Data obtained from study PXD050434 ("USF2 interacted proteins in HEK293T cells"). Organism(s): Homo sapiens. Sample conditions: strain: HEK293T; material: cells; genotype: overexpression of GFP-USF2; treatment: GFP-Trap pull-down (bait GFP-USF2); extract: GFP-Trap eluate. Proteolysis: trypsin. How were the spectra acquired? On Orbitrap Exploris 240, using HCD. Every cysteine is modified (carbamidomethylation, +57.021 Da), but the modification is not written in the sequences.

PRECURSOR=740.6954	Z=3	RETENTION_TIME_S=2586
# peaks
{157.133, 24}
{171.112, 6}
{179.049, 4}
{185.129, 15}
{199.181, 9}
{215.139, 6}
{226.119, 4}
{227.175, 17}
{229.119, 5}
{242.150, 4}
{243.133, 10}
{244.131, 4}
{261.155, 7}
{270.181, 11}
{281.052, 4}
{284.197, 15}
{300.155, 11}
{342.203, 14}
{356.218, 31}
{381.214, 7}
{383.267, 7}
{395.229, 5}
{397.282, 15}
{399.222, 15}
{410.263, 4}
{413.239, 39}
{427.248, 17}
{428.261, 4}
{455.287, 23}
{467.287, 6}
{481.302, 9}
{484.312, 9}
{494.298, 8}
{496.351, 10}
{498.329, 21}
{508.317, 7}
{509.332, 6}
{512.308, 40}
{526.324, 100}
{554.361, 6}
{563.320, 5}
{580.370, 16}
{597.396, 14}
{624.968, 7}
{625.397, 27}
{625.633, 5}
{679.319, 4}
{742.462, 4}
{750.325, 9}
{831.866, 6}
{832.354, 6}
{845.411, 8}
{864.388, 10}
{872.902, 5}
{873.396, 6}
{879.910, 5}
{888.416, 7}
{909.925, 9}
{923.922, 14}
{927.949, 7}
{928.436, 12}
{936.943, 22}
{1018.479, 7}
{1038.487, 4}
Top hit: unassigned
Neutral mass: 2219.064 Da